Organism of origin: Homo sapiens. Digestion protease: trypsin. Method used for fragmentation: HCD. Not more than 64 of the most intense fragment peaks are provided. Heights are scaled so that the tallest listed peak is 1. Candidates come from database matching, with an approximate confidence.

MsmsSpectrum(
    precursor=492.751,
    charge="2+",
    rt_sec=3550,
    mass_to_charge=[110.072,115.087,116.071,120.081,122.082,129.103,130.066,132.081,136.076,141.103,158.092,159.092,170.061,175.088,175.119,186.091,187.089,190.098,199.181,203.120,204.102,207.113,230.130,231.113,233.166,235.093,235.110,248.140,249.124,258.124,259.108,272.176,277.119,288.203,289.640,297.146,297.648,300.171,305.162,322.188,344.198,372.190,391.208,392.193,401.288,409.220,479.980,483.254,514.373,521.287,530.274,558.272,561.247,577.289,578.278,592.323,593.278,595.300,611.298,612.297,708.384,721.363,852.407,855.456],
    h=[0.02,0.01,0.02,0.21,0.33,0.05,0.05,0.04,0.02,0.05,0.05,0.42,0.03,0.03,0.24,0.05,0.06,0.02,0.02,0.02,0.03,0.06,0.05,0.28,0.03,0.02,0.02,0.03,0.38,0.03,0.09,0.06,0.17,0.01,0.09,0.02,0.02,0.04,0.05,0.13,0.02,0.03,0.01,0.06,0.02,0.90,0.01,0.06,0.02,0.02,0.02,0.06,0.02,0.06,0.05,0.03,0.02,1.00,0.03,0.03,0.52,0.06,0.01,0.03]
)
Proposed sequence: Q[Deamidated]FLWSFR, confident, 99%
Elemental formula: C49H65N11O11 | Intensity explained: 73% | Stretches of unproven order: none
Fragment ions: y1 (175.119) | y2 (322.188) | y3 (409.220) | y4 (595.300) | y5 (708.384) | y6 (855.456) | b2 (277.119) | y1-NH3 (158.092) | y2-NH3 (305.162) | y3-H2O (391.208) | y3-NH3 (392.193) | y4-H2O (577.289) | y4-NH3 (578.278) | y4-NH3^2 (289.640) | b2-H2O (259.108) | b3-H2O (372.190) | b4-H2O (558.272) | a2 (249.124) | int. SF-CO (207.113) | int. SF (235.110) | int. LW-CO (272.176) | int. LW (300.171) | imm(F) (120.081) | imm(W) (159.092)